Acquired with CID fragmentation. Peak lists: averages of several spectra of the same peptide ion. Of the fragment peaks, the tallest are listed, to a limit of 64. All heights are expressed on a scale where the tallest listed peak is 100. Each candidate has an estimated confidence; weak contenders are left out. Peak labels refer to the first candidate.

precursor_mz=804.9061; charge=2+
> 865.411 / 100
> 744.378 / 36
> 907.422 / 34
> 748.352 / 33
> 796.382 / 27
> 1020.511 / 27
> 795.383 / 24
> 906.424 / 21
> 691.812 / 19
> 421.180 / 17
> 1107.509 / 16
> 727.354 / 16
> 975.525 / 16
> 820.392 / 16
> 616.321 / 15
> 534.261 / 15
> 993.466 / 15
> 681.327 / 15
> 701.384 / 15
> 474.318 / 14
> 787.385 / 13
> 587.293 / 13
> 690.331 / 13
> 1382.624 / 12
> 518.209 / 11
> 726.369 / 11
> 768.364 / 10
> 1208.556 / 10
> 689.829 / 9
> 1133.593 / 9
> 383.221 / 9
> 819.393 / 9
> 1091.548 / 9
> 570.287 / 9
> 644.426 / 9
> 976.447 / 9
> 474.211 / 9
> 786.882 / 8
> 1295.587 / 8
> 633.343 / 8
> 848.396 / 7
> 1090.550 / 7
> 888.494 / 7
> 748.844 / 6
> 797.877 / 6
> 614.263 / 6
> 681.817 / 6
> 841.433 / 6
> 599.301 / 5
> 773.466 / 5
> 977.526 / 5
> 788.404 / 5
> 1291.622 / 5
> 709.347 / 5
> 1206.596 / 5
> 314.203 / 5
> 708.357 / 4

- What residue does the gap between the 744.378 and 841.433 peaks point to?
  gap=97.055; residue=proline (P); residue mass=97.053

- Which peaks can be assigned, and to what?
  - y3, 421.180
- y4, 534.261
- y5, 681.327
- y6, 768.364
- y7, 865.411
- y8, 993.466
- y9, 1107.509
- y10, 1208.556
- y11, 1295.587
- y12, 1382.624
- y12^2, 691.812
- y13^2, 748.352
- b3, 314.203
- b6, 616.321
- b7, 744.378
- b8, 841.433
- y8-NH3, 976.447
- b4-H2O, 383.221
- b6-NH3, 599.301
- b7-H2O, 726.369
- b7-NH3, 727.354
- p-NH3^2, 796.382
- y13^2 isotope, 748.844

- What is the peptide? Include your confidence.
  LLSSTNQPSFLC(cam)NK [99%]